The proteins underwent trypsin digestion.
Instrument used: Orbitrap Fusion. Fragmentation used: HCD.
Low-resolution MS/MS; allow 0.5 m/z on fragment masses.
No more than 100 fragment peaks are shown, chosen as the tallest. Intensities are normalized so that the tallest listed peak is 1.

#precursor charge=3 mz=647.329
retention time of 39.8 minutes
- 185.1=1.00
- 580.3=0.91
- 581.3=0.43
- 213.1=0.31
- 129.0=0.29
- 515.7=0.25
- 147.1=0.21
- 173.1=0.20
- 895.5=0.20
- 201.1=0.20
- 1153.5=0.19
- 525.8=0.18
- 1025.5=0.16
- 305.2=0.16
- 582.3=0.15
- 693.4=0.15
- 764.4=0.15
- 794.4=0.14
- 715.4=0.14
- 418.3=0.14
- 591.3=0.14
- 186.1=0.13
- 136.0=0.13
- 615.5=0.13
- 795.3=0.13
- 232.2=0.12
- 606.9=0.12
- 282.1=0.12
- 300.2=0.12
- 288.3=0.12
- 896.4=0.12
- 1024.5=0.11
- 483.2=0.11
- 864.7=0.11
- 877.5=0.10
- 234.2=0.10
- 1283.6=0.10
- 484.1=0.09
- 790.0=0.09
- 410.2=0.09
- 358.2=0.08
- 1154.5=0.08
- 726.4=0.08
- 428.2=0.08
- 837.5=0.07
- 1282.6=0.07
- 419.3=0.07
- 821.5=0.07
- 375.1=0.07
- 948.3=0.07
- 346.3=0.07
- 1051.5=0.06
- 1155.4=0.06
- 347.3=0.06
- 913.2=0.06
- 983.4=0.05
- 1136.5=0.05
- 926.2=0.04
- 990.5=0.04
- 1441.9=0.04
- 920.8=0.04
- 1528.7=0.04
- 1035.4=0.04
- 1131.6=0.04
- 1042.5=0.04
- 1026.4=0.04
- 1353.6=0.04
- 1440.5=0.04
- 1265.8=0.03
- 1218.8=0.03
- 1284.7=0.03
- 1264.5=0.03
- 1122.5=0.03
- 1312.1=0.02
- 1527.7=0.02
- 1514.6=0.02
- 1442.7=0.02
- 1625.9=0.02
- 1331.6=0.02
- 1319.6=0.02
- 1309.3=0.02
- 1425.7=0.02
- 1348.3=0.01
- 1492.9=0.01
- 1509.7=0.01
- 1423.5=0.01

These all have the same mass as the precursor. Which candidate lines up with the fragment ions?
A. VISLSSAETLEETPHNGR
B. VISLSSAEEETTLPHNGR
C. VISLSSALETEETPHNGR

Choice B, VISLSSAEEETTLPHNGR. Match counts for b and y ions: 15 for A, 20 for B and 14 for C.

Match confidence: 99%
Peak annotations:
- 185.1: a2
- 213.1: b2
- 232.2: y2
- 282.1: b3-H2O
- 300.2: b3
- 346.3: y3
- 428.2: y11³⁺
- 483.2: y4
- 580.3: y5
- 581.3: y5 isotope
- 615.5: b12-H2O²⁺
- 693.4: y6
- 764.4: y14²⁺
- 794.4: y7
- 864.7: y16²⁺
- 877.5: y8-H2O
- 895.5: y8
- 896.4: y8 isotope
- 920.8: y17²⁺
- 1024.5: y9
- 1136.5: y10-NH3
- 1153.5: y10
- 1154.5: y10 isotope
- 1264.5: y11-H2O
- 1282.6: y11
- 1353.6: y12
- 1527.7: y14